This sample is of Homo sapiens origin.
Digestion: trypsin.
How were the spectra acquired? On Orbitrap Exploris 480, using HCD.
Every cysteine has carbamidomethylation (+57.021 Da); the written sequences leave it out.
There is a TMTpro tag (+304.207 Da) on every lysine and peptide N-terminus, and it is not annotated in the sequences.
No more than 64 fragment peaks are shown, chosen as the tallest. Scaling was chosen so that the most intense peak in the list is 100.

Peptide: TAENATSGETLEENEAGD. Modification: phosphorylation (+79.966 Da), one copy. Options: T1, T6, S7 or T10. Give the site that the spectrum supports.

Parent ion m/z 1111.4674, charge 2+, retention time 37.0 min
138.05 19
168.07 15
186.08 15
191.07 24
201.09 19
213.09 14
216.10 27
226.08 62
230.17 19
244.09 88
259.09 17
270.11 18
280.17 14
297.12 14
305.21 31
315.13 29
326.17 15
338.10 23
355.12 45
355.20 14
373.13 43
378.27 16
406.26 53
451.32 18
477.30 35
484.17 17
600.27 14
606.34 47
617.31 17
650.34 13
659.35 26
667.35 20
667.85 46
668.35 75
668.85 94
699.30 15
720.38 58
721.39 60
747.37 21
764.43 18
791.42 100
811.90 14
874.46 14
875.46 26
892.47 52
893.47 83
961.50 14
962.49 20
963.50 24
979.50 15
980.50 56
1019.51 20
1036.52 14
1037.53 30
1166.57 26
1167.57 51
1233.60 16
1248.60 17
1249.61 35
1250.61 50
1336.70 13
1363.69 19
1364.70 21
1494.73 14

The modification is located at T10, i.e. TAENATSGET[Phospho]LEENEAGD. What is seen for b7 at 979.50 and b8 at 1036.52 fits T10 and does not fit S7. Agreement with b6 at 892.47, b7 at 979.50 and b8 at 1036.52 is found for T10 but not for T6. Evidence: b1 at 406.26, b4 at 720.38 and b5 at 791.42. Fits T10. Does not fit T1.

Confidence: very high
Explained peaks:
mz,ion
191.07,y2
244.09,y3-H2O
297.12,int. AEN-H2O
305.21,tag ion
315.13,int. AEN
373.13,y4-H2O
378.27,a1
406.26,b1
477.30,b2
606.34,b3
720.38,b4
791.42,b5
874.46,b6-H2O
892.47,b6
979.50,b7
1036.52,b8
1248.60,b10-H3PO4